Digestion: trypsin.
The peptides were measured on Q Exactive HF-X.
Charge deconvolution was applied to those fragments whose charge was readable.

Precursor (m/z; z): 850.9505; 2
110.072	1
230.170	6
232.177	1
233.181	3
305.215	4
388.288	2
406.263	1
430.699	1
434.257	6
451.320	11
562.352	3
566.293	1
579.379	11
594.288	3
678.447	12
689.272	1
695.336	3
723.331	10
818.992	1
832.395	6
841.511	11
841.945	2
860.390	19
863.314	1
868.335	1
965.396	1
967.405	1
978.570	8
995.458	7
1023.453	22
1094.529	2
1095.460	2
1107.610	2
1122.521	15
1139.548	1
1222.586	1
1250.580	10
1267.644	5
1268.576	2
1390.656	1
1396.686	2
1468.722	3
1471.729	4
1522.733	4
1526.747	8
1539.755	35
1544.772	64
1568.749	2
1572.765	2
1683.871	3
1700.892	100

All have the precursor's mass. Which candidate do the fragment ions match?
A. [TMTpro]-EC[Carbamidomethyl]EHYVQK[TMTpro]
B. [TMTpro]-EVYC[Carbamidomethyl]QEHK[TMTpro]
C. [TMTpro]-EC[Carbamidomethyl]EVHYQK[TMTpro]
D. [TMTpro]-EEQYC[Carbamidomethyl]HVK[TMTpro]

Select A ([TMTpro]-EC[Carbamidomethyl]EHYVQK[TMTpro]). Matched b and y ions per candidate: 15 for A, 4 for B, 10 for C and 4 for D.

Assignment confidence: 99%
Ion assignments: 110.072 is Imm-H | 305.215 is whole tag | 406.263 is a1 | 430.699 is b4 2+ | 434.257 is b1 | 451.320 is y1 | 562.352 is y2-NH3 | 566.293 is a2 | 579.379 is y2 | 594.288 is b2 | 678.447 is y3 | 695.336 is a3 | 723.331 is b3 | 832.395 is a4 | 841.511 is y4 | 841.945 is prec-H2O 2+ | 860.390 is b4 | 978.570 is y5 | 995.458 is a5 | 1023.453 is b5 | 1094.529 is a6 | 1107.610 is y6 | 1122.521 is b6 | 1222.586 is a7 | 1250.580 is b7 | 1267.644 is y7 | 1700.892 is prec